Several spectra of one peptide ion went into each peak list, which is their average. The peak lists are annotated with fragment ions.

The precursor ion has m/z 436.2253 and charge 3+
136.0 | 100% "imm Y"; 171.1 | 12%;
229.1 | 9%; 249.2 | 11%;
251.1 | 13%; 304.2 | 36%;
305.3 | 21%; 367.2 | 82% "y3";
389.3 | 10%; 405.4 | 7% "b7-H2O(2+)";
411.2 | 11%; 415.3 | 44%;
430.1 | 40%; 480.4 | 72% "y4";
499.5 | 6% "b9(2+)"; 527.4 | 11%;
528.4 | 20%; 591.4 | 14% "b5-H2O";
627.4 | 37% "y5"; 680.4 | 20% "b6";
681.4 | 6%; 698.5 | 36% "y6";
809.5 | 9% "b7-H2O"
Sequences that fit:
1) PC[Carbamidomethyl]HLTAFLGYK (secure, 99%)
Modified residues: carbamidomethylation on C2 | Calculated mass: 1305.6540 Da | Stretches of unproven order: P1-T5, Y10-K11

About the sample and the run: Source organism: Zea mays. Fragmentation mode: HCD. Fragment masses are of low resolution, good to about 0.5 m/z.